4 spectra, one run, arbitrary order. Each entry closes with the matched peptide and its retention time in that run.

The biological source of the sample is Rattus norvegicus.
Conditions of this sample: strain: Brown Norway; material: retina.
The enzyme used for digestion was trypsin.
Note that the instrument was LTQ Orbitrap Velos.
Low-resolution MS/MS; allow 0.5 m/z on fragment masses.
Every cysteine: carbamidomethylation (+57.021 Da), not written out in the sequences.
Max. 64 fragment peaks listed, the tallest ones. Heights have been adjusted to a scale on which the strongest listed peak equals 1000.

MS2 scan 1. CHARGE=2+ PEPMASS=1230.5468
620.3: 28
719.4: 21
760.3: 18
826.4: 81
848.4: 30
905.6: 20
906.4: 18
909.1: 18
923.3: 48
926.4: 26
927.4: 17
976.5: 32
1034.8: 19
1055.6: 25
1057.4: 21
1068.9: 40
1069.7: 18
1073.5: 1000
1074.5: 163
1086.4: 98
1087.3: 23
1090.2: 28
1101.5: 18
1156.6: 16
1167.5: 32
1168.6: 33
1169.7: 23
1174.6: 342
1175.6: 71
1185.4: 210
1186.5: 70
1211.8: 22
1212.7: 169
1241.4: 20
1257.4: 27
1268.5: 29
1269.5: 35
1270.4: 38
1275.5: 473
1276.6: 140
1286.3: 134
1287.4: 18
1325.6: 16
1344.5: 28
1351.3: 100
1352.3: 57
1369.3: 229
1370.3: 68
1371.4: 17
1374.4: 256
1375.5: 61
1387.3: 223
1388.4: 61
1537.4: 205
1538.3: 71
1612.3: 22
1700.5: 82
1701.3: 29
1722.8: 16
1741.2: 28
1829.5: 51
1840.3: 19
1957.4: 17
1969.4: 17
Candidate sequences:
- MQDQQEYYVTTPGAEVEDTQK | secure, 99%
Labelled peaks: 620.3 = y5 | 719.4 = y6 | 848.4 = y7 | 923.3 = b7 | 976.5 = y9 | 1073.5 = y10 | 1074.5 = y10 13C | 1086.4 = b8 | 1087.3 = b8 13C | 1167.5 = b9-H2O | 1174.6 = y11 | 1175.6 = y11 13C | 1185.4 = b9 | 1186.5 = b9 13C | 1257.4 = y12-H2O | 1268.5 = b10-H2O | 1269.5 = b10-NH3 | 1275.5 = y12 | 1276.6 = y12 13C | 1286.3 = b10 | 1287.4 = b10 13C | 1369.3 = b11-H2O | 1374.4 = y13 | 1375.5 = y13 13C | 1387.3 = b11 | 1388.4 = b11 13C | 1537.4 = y14 | 1538.3 = y14 13C | 1700.5 = y15 | 1701.3 = y15 13C | 1829.5 = y16
Eluted at 26.8 min

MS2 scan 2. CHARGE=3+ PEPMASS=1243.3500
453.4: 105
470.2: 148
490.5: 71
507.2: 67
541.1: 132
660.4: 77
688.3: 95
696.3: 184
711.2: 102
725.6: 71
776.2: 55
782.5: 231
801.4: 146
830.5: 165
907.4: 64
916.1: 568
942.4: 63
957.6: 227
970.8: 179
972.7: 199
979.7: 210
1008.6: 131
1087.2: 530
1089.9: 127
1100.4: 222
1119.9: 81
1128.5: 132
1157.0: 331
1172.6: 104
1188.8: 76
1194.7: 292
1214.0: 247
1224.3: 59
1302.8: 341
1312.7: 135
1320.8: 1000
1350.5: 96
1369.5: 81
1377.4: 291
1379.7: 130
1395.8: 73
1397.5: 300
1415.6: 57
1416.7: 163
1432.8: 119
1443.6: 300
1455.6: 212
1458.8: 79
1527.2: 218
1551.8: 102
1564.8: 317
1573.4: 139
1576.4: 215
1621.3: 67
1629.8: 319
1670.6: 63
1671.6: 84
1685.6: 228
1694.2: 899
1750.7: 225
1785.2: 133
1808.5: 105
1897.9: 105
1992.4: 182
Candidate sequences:
- NLLEIQTYITILQQIIQTAPQVSLVTGGMREEK | secure, 99%
Labelled peaks: 470.2 = b4 | 711.2 = b6 | 801.4 = y15²⁺ | 907.4 = y8 | 916.1 = y17²⁺ | 957.6 = b8-H2O | 972.7 = y18²⁺ | 1087.2 = y29³⁺ | 1157.0 = y21²⁺ | 1172.6 = b10-NH3 | 1214.0 = y22²⁺ | 1302.8 = b11 | 1320.8 = y24²⁺ | 1377.4 = y25²⁺ | 1416.7 = y13-NH3 | 1458.8 = y26²⁺ | 1564.8 = y28-H2O²⁺ or y28-NH3²⁺ | 1573.4 = y28²⁺ | 1629.8 = y29²⁺ | 1685.6 = y30-H2O²⁺ | 1694.2 = y30²⁺ | 1785.2 = b15 | 1897.9 = b16
Eluted at 75.9 min

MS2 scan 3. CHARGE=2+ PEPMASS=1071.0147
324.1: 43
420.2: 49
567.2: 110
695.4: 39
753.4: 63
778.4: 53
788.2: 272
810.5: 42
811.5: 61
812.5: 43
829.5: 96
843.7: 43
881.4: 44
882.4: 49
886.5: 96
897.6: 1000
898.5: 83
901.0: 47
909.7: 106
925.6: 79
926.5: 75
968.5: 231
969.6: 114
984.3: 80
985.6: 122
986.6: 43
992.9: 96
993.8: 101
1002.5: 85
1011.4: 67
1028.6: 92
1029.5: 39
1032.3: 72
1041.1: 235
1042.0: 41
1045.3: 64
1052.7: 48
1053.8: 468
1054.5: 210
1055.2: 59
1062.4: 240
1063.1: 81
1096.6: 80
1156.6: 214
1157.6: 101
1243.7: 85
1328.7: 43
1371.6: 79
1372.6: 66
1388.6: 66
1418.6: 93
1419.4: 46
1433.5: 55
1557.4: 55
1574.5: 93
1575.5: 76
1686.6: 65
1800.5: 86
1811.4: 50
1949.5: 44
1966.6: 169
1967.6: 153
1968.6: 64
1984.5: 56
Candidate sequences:
- HWNEWGAFQPQMQAVRR | secure, 99%
Labelled peaks: 324.1 = b2 | 420.2 = b3-H2O | 567.2 = b4 | 753.4 = b5 | 788.2 = y13²⁺ | 810.5 = b6 | 881.4 = b7 | 909.7 = y15²⁺ | 968.5 = y8-NH3 | 969.6 = y8-NH3 13C | 984.3 = b16²⁺ | 985.6 = y8 | 986.6 = y8 13C | 1002.5 = y16²⁺ | 1011.4 = b8-NH3 | 1028.6 = b8 | 1029.5 = b8 13C | 1096.6 = y9-NH3 | 1156.6 = b9 | 1157.6 = b9 13C | 1243.7 = y10-NH3 | 1371.6 = y12-NH3 | 1372.6 = y12-NH3 13C | 1388.6 = y12
Eluted at 30.8 min

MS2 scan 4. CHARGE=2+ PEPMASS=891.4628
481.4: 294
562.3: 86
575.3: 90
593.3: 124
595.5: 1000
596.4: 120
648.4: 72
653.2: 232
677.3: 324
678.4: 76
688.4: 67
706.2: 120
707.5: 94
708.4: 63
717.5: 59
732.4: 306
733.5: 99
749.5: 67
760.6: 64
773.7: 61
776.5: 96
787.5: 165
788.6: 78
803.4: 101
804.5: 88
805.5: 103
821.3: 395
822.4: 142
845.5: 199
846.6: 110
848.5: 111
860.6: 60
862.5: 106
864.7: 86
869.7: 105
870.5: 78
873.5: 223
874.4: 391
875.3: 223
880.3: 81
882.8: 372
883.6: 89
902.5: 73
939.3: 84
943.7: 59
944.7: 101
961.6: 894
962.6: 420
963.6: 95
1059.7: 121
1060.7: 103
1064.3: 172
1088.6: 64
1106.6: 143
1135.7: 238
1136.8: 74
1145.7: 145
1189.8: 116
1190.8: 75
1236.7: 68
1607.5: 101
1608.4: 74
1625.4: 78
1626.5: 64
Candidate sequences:
- YGQEDIDVIGLTFRR | secure, 99%
Labelled peaks: 481.4 = y8²⁺ | 562.3 = y4-NH3 | 575.3 = b5-H2O | 593.3 = b5 | 595.5 = y10²⁺ | 653.2 = y11²⁺ | 688.4 = b6-H2O | 706.2 = b6 | 717.5 = y12²⁺ | 732.4 = y6-NH3 | 733.5 = y6-NH3 13C | 749.5 = y6 | 803.4 = b7-H2O | 821.3 = b7 | 822.4 = b7 13C | 845.5 = y7-NH3 | 846.6 = y7-NH3 13C | 862.5 = y7 | 882.8 = parent-H2O²⁺ | 902.5 = b8-H2O | 943.7 = y8-H2O | 961.6 = y8 | 962.6 = y8 13C | 1059.7 = y9-NH3 | 1060.7 = y9-NH3 13C | 1189.8 = y10 | 1190.8 = y10 13C
Eluted at 38.0 min